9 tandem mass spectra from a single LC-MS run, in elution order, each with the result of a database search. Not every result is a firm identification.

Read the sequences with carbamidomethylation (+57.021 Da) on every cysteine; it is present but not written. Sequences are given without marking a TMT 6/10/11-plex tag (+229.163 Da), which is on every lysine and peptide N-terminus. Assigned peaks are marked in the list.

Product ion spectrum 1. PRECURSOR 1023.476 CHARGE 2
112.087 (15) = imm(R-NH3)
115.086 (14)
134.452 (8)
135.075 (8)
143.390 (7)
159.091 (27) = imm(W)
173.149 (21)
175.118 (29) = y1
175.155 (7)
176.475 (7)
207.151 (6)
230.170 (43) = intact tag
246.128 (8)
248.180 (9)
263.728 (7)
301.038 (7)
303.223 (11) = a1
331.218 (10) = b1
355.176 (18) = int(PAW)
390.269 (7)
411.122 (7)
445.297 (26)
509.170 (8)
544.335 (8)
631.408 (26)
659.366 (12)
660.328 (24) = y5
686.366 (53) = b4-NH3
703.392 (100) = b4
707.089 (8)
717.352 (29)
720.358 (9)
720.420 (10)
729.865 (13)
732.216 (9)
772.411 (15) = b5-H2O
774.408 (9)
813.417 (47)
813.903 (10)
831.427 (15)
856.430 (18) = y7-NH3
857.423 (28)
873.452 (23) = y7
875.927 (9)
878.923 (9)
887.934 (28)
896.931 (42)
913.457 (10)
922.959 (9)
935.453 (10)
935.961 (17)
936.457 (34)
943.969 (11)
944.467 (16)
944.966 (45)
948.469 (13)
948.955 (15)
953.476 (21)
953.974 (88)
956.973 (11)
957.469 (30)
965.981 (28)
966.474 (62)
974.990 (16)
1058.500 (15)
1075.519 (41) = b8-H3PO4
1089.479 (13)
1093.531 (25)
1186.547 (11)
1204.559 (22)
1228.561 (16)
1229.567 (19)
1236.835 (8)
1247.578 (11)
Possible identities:
  TRTDSTS[Phospho]DGRPAWMR (75%)
  TRTDS[Phospho]TSDGRPAWMR (5%)
  TRTDST[Phospho]SDGRPAWMR (5%)
Same sequence; the site is what is uncertain.

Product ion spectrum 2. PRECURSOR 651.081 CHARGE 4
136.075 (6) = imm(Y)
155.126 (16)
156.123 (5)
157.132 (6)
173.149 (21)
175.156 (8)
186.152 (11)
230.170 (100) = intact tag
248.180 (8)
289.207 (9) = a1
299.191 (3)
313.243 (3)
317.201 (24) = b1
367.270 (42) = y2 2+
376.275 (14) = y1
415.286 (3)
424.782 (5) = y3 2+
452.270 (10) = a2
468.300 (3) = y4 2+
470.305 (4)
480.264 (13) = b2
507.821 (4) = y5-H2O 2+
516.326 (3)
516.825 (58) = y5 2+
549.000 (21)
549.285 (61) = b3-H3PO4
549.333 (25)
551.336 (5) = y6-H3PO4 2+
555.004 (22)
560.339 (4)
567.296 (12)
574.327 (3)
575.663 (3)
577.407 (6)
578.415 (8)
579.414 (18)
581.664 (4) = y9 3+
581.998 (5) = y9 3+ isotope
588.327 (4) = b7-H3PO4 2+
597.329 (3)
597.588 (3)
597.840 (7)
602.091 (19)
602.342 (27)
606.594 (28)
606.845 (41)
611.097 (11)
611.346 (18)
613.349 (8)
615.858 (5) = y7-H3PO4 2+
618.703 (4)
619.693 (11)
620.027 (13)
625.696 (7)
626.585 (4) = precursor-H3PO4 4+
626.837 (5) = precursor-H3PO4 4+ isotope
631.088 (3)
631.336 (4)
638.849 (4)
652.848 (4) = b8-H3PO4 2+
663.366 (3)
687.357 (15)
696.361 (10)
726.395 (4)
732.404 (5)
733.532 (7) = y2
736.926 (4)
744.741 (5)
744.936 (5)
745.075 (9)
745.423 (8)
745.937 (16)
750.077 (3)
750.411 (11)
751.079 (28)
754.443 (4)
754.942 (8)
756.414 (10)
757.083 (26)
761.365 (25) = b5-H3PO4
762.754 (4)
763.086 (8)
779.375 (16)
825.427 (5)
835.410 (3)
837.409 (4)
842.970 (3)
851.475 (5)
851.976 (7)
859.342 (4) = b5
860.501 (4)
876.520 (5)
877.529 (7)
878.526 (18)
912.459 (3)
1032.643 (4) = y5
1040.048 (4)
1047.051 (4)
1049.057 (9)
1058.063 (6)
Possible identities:
  SYS[Phospho]PDGKES[Phospho]PSDKK (99%)
PTMs: phosphorylation on S3 and phosphorylation on S9
Explained intensity: 37%
Stretches of unproven order: S3-D5, G6-S9

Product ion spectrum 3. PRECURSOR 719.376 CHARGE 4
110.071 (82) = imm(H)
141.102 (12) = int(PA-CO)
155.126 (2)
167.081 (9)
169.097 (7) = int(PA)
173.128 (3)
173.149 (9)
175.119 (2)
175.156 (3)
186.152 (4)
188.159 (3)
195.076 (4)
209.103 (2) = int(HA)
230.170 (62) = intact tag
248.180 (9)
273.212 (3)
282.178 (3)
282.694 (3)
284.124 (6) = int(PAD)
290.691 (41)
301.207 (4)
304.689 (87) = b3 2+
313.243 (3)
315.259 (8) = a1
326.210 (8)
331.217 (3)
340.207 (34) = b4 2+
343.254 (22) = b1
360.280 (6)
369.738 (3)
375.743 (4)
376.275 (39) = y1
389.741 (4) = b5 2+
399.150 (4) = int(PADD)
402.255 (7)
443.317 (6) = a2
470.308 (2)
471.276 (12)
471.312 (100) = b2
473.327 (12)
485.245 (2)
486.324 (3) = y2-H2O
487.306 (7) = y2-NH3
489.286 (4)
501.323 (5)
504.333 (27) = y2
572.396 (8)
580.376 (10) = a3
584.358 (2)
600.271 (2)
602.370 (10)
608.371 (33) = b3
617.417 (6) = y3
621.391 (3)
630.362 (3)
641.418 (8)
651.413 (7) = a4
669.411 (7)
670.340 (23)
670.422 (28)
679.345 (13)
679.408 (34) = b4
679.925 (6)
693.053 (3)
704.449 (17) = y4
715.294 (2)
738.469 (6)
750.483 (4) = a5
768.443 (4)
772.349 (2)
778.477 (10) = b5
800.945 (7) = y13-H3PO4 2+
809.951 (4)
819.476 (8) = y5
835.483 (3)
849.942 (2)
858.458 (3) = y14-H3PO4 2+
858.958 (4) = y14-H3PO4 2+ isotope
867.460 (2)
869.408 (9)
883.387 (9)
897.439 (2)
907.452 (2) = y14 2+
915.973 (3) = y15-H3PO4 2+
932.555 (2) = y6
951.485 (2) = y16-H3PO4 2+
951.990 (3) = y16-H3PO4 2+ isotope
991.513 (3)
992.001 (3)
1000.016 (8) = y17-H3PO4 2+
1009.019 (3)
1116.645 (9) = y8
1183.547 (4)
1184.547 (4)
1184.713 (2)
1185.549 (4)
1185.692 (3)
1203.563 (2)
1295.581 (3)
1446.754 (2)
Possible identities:
  LQHAVPADDGTTRS[Phospho]PSIDSIQK (75%)
  LQHAVPADDGTT[Phospho]RSPSIDSIQK (10%)
  LQHAVPADDGT[Phospho]TRSPSIDSIQK (10%)
Same sequence; the site is what is uncertain.

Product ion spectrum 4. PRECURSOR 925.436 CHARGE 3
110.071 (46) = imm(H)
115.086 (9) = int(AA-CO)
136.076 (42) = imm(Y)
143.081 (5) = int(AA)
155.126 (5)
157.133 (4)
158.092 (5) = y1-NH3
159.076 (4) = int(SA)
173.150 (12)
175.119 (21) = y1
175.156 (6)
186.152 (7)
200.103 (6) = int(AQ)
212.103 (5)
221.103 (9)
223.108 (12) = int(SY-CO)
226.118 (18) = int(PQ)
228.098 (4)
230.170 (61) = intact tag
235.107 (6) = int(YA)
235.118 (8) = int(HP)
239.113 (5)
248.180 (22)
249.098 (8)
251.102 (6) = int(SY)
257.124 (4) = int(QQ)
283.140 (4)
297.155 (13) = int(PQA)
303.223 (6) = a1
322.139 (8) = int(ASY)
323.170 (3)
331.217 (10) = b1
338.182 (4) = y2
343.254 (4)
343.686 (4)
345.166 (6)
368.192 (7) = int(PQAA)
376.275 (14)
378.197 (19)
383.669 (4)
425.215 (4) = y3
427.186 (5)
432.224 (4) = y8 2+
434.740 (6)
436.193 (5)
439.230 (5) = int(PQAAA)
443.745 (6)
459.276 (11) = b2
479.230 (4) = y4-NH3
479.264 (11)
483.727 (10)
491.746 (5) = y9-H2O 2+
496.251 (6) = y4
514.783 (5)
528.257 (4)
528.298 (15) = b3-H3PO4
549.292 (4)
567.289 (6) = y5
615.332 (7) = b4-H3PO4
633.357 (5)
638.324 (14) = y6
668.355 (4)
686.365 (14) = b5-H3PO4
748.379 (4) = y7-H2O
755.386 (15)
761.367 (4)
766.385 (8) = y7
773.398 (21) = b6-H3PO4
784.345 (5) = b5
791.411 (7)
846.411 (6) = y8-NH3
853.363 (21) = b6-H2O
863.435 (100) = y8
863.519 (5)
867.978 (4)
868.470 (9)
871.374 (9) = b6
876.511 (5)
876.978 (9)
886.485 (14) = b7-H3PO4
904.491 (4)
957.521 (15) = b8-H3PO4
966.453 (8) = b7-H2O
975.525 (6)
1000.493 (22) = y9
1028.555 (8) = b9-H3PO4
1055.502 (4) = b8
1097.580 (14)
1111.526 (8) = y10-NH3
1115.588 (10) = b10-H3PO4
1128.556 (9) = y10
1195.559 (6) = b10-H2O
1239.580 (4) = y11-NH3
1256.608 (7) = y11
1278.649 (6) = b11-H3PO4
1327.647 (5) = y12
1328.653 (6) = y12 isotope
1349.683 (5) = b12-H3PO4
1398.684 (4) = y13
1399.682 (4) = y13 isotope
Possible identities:
  TQS[Phospho]SASLAASYAAQQHPQAAASYR (75%)
  TQSS[Phospho]ASLAASYAAQQHPQAAASYR (15%)
Same sequence; the site is what is uncertain.

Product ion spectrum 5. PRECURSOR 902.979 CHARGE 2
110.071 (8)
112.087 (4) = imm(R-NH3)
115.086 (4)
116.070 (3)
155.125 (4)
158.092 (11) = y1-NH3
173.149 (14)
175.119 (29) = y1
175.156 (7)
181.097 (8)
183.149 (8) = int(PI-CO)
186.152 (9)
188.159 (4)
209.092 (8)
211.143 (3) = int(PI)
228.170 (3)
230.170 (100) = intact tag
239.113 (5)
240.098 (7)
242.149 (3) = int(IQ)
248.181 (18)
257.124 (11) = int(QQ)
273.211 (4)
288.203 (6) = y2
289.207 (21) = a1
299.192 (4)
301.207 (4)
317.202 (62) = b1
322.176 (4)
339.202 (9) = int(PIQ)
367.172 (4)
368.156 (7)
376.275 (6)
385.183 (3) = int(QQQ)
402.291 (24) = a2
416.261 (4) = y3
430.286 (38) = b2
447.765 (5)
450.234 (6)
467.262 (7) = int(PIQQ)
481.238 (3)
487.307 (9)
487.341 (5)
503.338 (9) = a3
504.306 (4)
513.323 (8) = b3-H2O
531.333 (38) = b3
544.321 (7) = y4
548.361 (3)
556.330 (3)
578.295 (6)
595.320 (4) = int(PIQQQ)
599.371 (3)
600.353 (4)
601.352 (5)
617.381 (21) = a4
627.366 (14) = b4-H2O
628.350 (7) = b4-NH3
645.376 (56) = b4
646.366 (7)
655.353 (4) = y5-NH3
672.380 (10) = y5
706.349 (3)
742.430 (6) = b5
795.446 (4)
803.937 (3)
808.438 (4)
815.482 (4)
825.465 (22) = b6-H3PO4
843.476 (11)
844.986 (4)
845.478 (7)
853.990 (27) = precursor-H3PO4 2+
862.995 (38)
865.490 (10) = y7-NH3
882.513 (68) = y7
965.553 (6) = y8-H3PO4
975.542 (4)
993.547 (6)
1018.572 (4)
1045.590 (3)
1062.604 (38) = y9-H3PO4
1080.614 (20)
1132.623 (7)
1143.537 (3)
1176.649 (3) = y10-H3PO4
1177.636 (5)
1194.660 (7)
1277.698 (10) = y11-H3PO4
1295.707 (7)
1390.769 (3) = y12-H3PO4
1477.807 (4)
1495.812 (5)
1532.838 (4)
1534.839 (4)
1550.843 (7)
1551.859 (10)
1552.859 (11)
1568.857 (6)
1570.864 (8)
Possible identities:
  SLTNPT[Phospho]PIQQQLR (99%)
PTMs: phosphorylation on T6
Explained intensity: 64%
Stretches of unproven order: P7-I8

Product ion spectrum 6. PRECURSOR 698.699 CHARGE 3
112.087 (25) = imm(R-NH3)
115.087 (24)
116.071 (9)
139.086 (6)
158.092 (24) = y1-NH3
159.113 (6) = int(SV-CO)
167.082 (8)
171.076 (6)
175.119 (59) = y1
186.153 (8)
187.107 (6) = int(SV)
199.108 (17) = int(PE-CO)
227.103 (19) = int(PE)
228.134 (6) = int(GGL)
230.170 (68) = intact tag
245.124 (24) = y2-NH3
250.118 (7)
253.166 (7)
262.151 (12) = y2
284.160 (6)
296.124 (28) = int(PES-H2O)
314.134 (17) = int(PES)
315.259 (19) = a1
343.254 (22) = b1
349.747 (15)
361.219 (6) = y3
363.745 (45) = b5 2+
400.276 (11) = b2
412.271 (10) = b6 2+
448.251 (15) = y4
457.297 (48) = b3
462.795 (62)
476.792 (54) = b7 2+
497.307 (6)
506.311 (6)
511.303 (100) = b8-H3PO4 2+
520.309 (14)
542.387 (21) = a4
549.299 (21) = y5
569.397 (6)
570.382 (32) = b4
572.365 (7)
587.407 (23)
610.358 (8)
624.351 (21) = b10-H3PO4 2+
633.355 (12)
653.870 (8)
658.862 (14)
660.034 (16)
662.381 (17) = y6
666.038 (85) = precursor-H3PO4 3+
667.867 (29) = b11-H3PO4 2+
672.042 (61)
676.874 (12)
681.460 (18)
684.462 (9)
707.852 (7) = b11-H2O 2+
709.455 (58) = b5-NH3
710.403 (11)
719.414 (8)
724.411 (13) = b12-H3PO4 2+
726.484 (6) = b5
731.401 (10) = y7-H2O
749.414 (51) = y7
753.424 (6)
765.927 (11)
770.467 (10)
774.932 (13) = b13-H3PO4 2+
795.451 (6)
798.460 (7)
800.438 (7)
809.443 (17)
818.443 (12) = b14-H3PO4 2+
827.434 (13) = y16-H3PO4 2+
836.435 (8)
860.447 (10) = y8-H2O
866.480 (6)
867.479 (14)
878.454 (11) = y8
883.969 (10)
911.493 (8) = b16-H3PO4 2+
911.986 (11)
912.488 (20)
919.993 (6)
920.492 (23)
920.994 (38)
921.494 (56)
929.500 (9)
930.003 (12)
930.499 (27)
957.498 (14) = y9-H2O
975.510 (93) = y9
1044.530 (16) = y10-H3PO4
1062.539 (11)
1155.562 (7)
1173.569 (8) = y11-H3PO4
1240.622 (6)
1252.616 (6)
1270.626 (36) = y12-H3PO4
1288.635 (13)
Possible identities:
  LGGLRPES[Phospho]PESLTSVSR (99%)
PTMs: phosphorylation on S8
Explained intensity: 63%
Stretches of unproven order: none

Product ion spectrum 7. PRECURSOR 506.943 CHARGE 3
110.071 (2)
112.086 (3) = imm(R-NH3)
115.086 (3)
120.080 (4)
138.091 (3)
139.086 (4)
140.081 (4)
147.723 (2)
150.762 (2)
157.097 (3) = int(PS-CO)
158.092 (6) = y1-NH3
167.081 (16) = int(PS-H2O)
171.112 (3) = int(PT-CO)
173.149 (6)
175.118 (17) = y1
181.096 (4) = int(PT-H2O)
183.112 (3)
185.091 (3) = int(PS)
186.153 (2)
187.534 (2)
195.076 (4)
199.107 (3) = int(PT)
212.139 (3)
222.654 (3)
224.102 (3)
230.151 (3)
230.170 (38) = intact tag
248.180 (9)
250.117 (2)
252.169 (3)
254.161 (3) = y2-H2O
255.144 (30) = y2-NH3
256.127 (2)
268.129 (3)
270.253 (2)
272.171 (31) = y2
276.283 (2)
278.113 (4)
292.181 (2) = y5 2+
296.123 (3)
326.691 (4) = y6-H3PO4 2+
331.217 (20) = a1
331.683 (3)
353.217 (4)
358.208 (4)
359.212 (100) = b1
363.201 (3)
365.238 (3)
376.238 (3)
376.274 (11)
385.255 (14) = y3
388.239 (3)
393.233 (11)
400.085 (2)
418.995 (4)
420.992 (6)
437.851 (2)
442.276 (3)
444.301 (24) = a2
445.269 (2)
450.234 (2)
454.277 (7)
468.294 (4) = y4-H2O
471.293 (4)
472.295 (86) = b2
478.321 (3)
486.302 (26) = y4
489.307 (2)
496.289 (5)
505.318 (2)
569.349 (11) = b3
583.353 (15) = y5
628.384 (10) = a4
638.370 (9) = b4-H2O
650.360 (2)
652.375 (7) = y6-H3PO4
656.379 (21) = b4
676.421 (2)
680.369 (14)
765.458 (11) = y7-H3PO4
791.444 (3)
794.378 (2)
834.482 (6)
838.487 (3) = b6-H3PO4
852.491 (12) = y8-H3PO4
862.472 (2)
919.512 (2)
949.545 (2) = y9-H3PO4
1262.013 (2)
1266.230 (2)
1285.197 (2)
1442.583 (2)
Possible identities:
  EIPSLS[Phospho]PTIPR (99%)
PTMs: phosphorylation on S6
Explained intensity: 72%
Stretches of unproven order: L5-S6

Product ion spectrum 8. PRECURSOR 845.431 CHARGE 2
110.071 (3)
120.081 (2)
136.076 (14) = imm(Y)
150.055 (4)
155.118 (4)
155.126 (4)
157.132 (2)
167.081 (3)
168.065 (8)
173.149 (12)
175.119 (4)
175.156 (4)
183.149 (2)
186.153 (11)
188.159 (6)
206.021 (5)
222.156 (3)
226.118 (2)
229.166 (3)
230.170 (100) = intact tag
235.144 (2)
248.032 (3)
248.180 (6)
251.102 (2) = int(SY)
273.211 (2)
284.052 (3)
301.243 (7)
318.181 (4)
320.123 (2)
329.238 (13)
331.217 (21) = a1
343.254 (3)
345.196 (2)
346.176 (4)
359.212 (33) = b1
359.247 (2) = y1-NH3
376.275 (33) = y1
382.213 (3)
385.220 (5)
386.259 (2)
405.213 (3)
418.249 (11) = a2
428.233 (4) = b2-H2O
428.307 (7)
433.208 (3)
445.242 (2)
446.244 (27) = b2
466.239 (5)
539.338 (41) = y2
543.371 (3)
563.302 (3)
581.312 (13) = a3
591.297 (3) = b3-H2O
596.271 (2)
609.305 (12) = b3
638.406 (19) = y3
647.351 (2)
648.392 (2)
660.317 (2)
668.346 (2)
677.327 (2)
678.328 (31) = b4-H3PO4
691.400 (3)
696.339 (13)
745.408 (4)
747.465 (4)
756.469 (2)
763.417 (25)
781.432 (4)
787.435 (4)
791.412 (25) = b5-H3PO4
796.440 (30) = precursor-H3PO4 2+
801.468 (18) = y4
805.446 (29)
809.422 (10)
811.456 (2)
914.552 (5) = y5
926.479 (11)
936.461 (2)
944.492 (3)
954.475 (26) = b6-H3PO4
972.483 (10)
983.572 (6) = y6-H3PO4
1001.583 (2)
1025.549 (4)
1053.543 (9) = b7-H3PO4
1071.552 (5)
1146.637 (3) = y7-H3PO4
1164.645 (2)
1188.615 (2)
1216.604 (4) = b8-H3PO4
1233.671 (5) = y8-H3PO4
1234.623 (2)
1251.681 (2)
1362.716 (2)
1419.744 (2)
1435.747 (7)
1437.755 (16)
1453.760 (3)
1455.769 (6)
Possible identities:
  ESYS[Phospho]IYVYK (99%)
PTMs: phosphorylation on S4
Explained intensity: 58%
Stretches of unproven order: none

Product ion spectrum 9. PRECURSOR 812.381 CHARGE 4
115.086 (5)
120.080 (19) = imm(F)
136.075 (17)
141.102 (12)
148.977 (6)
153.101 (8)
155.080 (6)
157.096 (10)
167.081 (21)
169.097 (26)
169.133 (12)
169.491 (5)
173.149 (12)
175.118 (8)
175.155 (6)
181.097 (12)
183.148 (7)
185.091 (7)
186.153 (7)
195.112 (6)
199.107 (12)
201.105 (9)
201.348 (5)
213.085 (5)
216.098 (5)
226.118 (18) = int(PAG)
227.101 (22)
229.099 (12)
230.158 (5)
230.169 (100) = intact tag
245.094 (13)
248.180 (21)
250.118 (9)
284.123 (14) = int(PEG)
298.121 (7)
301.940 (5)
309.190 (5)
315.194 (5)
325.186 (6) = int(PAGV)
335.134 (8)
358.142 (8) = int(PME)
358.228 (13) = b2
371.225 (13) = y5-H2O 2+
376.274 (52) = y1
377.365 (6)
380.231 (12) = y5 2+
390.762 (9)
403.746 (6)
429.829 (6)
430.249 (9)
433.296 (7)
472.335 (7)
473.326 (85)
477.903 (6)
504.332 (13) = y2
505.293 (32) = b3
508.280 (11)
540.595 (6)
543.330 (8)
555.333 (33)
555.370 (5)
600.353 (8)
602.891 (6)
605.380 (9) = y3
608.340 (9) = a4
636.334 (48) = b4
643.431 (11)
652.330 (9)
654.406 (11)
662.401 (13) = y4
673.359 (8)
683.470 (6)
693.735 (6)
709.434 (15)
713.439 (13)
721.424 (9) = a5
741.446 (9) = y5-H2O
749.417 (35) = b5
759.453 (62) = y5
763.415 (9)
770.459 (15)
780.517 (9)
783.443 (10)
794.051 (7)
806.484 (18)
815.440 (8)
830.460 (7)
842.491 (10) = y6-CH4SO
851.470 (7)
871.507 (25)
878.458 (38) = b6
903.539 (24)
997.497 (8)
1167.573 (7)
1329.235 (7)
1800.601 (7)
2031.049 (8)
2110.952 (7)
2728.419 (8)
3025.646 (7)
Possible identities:
  GAFMLEPEGM[Oxidation]S[Phospho]PMEPAGVSPM[Oxidation]PGTQK (35%)
  GAFMLEPEGMS[Phospho]PM[Oxidation]EPAGVSPM[Oxidation]PGTQK (25%)
  GAFMLEPEGM[Oxidation]S[Phospho]PM[Oxidation]EPAGVSPMPGTQK (20%)
  GAFMLEPEGM[Oxidation]SPM[Oxidation]EPAGVS[Phospho]PMPGTQK (15%)
Same sequence; the site is what is uncertain.

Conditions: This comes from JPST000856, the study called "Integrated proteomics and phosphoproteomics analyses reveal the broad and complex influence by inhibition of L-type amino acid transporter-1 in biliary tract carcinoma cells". The material is from Homo sapiens. The peptides come from proteins digested with trypsin. MS instrument: Q Exactive.